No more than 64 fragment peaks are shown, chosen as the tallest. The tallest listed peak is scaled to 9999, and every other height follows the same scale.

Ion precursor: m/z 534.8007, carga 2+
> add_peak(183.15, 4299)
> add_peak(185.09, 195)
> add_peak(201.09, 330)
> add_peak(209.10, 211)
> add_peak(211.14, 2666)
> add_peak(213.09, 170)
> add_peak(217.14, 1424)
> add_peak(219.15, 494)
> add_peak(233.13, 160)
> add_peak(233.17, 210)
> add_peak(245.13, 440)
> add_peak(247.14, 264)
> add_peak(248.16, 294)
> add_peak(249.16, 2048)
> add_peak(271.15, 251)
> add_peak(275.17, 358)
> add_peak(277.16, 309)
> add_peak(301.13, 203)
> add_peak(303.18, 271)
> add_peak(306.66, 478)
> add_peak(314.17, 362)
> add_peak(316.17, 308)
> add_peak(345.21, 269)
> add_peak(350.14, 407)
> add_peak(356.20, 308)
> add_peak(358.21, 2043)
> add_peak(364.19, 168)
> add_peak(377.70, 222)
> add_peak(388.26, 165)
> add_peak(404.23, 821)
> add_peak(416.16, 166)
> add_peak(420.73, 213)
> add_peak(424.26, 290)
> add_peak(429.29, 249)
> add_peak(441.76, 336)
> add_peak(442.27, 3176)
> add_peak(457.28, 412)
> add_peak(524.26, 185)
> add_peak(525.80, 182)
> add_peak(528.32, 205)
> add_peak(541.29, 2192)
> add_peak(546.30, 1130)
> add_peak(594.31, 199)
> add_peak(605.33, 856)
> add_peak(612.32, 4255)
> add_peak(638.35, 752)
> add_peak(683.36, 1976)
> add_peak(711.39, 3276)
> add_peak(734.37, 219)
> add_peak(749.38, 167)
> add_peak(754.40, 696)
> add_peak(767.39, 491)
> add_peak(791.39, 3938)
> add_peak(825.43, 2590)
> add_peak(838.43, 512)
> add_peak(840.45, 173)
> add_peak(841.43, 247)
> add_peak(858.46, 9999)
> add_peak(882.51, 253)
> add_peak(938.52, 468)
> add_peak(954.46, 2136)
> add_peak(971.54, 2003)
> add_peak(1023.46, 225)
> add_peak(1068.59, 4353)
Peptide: PIFVAHTAGR
Confidence: confident
Formula: C49H77N15O12
Calculated mass: 1067.5876 Da
Explained intensity: 59%
Bonds covered: 7 of 9
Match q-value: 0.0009
Protein match: Small ribosomal subunit protein uS7 (RPS5, P26783)
Species: Saccharomyces cerevisiae
Neutral mass: 1067.587 Da
Stretches of unproven order: A8-R10
Fragment annotation:
> add_peak(183.15, 4299) "a2"
> add_peak(185.09, 195) "unknown"
> add_peak(201.09, 330) "unknown"
> add_peak(209.10, 211) "int AH"
> add_peak(211.14, 2666) "b2"
> add_peak(213.09, 170) "unknown"
> add_peak(217.14, 1424) "unknown"
> add_peak(219.15, 494) "int FV-CO"
> add_peak(233.13, 160) "unknown"
> add_peak(233.17, 210) "unknown"
> add_peak(245.13, 440) "unknown"
> add_peak(247.14, 264) "int FV"
> add_peak(248.16, 294) "unknown"
> add_peak(249.16, 2048) "unknown"
> add_peak(271.15, 251) "y5 2+"
> add_peak(275.17, 358) "unknown"
> add_peak(277.16, 309) "unknown"
> add_peak(301.13, 203) "unknown"
> add_peak(303.18, 271) "y3"
> add_peak(306.66, 478) "y6 2+"
> add_peak(314.17, 362) "unknown"
> add_peak(316.17, 308) "unknown"
> add_peak(345.21, 269) "unknown"
> add_peak(350.14, 407) "unknown"
> add_peak(356.20, 308) "y7 2+"
> add_peak(358.21, 2043) "b3"
> add_peak(364.19, 168) "unknown"
> add_peak(377.70, 222) "unknown"
> add_peak(388.26, 165) "unknown"
> add_peak(404.23, 821) "y4"
> add_peak(416.16, 166) "unknown"
> add_peak(420.73, 213) "y8-H2O 2+"
> add_peak(424.26, 290) "unknown"
> add_peak(429.29, 249) "a4"
> add_peak(441.76, 336) "unknown"
> add_peak(442.27, 3176) "unknown"
> add_peak(457.28, 412) "b4"
> add_peak(524.26, 185) "y5-NH3"
> add_peak(525.80, 182) "prec-H2O 2+"
> add_peak(528.32, 205) "b5"
> add_peak(541.29, 2192) "y5"
> add_peak(546.30, 1130) "unknown"
> add_peak(594.31, 199) "y6-H2O"
> add_peak(605.33, 856) "unknown"
> add_peak(612.32, 4255) "y6"
> add_peak(638.35, 752) "unknown"
> add_peak(683.36, 1976) "unknown"
> add_peak(711.39, 3276) "y7"
> add_peak(734.37, 219) "unknown"
> add_peak(749.38, 167) "unknown"
> add_peak(754.40, 696) "unknown"
> add_peak(767.39, 491) "unknown"
> add_peak(791.39, 3938) "unknown"
> add_peak(825.43, 2590) "unknown"
> add_peak(838.43, 512) "unknown"
> add_peak(840.45, 173) "y8-H2O"
> add_peak(841.43, 247) "y8-NH3"
> add_peak(858.46, 9999) "y8"
> add_peak(882.51, 253) "unknown"
> add_peak(938.52, 468) "unknown"
> add_peak(954.46, 2136) "unknown"
> add_peak(971.54, 2003) "y9"
> add_peak(1023.46, 225) "unknown"
> add_peak(1068.59, 4353) "prec"

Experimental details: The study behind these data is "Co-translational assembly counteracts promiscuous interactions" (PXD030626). Taxon: Saccharomyces cerevisiae. Strep-Tactin affinity pull-down eluates reduced (TCEP), alkylated (IAA), S-trap tryptic digestion, OASIS desalting; nano-LC C18 (50 cm) 90 min gradient, data-dependent HCD on Orbitrap Fusion Lumos. Sample details: material: affinity pull-down eluate. Protease: trypsin. Mass spectrometer used: Orbitrap Fusion Lumos. Multiply charged fragments may be listed at their singly charged m/z, since the data were charge-deconvoluted.